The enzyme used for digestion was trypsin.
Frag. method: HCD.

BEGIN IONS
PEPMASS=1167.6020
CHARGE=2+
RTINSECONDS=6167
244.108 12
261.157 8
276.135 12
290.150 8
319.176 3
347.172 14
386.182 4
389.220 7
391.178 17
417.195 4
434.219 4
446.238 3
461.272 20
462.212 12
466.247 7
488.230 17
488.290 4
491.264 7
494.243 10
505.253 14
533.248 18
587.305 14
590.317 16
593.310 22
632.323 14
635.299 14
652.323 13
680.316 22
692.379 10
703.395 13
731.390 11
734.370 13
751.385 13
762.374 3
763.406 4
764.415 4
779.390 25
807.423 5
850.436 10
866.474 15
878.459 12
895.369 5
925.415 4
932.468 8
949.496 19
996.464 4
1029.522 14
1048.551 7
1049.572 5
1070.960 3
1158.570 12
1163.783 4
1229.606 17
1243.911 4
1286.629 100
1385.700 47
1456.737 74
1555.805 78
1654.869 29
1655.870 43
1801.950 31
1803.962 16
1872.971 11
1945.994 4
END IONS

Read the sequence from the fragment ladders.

Precursor m/z 1167.6020, charge 2+, neutral mass 2333.189 Da.

In the y series, reading runs from the C-terminus and begins at water plus a proton (19.018):
y2 261.157: +242.139 = perhaps E + L/I, or K + N (order unknown)
y4 461.272: +200.115 = perhaps L/I + S, or T + V (order unknown)
y5 590.317: +129.045 = E
y6 703.395: +113.078 = L/I
y7 866.474: +163.079 = Y
y8 1029.522: +163.048 = Y
y9 1158.570: +129.048 = E
y10 1229.606: +71.036 = A
y11 1286.629: +57.023 = G
y12 1385.700: +99.071 = V
y13 1456.737: +71.037 = A
y14 1555.805: +99.068 = V
y15 1654.869: +99.064 = V
y16 1801.950: +147.081 = F
y17 1872.971: +71.021 = A
Spacing between the final y ion and MH+: 461.23 = a gap of unknown composition

b series, N-terminal end first, starting from the mass of a proton (1.007):
b2 244.108: +243.101 = perhaps D + Q, or E + N, or G + W (order unknown)
b3 391.178: +147.070 = F
b4 462.212: +71.034 = A
b5 533.248: +71.036 = A
b6 680.316: +147.068 = F
b7 779.390: +99.074 = V
b8 878.459: +99.069 = V
b9 949.496: +71.037 = A
b10 1048.551: +99.055 = V

Putting the steps together: [243.101 Da]FAAFVVAVGAEYYLE[200.115 Da][242.139 Da]. This is not a full sequence. Each L may be isoleucine.

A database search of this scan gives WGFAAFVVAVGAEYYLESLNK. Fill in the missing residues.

WG weighs 243.101, for the gap of 243.101.
SL weighs 200.116, for the gap of 200.115.
NK weighs 242.138, for the gap of 242.139.
Whole peptide: calculated 2333.173 Da, measured 2333.189.

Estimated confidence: probable
Fragment matches: {"244.108": "b2", "261.157": "y2", "276.135": "internal GFA", "290.150": "internal FAA", "347.172": "internal GFAA", "389.220": "internal AAFV", "391.178": "b3", "434.219": "a4", "461.272": "y4", "462.212": "b4", "505.253": "a5", "533.248": "b5", "590.317": "y5", "635.299": "y11-NH3 2+", "652.323": "a6", "680.316": "b6", "703.395": "y6", "779.390": "b7", "866.474": "y7", "878.459": "b8", "949.496": "b9", "1029.522": "y8", "1048.551": "b10", "1158.570": "y9", "1229.606": "y10", "1286.629": "y11", "1385.700": "y12", "1456.737": "y13", "1555.805": "y14", "1654.869": "y15", "1655.870": "y15 isotope", "1801.950": "y16", "1872.971": "y17"}